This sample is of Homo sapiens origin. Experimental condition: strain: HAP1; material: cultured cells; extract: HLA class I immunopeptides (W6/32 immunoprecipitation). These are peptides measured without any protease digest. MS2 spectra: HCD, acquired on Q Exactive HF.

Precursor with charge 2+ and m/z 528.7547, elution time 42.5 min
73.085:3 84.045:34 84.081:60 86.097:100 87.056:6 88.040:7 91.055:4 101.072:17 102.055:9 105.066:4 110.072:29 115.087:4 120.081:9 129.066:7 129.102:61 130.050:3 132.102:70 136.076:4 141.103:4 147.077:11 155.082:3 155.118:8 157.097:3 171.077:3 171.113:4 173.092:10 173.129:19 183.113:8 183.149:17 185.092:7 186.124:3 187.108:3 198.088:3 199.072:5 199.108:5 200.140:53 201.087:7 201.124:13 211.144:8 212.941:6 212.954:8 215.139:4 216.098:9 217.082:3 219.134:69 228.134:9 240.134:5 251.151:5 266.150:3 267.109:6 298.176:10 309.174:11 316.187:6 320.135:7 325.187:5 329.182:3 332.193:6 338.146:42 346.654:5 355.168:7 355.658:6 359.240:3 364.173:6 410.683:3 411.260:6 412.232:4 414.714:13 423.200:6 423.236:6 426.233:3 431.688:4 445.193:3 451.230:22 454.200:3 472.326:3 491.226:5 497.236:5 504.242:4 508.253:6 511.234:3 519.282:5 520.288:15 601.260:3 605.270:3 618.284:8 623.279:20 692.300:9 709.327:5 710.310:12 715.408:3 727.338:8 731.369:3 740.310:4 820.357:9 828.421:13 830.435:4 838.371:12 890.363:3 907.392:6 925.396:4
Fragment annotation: 84.045 immonium E-H2O, 86.097 immonium L/I, 88.040 immonium D, 101.072 immonium Q, 102.055 immonium E, 110.072 immonium H, 132.102 y1, 171.113 internal LG, 173.092 a2, 198.088 internal SQ-H2O, 201.087 b2, 201.124 y2-H2O, 216.098 internal SQ, 219.134 y2, 251.151 internal HL, 267.109 internal EH, 320.135 b3-H2O, 329.182 y3-H2O, 338.146 b3, 346.654 b7-H2O 2+, 355.658 b7 2+, 410.683 b8-H2O 2+, 423.200 internal HLGD, 423.236 a4, 451.230 b4, 454.200 b9-H2O 2+, 508.253 b5, 605.270 b6-H2O, 623.279 b6, 692.300 b7-H2O, 710.310 b7, 820.357 b8-H2O, 838.371 b8, 907.392 b9-H2O, 925.396 b9
Match: AEHLGDSQSL [almost certain, 99%]
Modified residues: none; Formula: C43H69N13O18; Calculated monoisotopic mass: 1055.4884 Da; Mass error: +6.1 ppm; Explained intensity: 51%; Cleavages seen: 8 of 9; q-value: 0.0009; Stretches of unproven order: A1-E2